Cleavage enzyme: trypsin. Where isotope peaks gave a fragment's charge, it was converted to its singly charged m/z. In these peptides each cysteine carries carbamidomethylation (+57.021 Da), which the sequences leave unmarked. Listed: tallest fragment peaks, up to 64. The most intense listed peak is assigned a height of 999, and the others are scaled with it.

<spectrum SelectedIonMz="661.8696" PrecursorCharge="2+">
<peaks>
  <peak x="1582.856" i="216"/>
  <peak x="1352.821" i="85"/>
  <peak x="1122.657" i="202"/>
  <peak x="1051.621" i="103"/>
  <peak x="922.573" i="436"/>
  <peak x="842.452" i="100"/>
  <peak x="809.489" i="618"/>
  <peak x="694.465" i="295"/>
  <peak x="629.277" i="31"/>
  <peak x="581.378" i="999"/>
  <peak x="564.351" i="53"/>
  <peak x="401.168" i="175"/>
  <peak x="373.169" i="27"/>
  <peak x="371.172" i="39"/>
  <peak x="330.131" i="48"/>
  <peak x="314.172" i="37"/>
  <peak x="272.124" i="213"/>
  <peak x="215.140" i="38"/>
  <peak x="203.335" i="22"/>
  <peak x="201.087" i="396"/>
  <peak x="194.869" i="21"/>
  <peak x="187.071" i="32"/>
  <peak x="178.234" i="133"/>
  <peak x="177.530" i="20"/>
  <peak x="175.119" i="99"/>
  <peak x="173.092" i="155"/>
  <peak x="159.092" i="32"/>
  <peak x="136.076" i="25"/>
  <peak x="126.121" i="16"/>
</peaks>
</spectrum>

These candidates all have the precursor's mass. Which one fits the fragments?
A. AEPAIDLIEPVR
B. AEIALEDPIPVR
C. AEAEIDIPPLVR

C, AEAEIDIPPLVR.

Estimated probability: 99%
Fragment ions:
581.378: y5
809.489: y7
922.573: y8
201.087: b2
694.465: y6
272.124: b3
1122.657: y10
401.168: b4
173.092: a2
1051.621: y9
175.119: y1
564.351: y5-NH3
330.131: internal EAE
314.172: internal AEI
629.277: b6
373.169: a4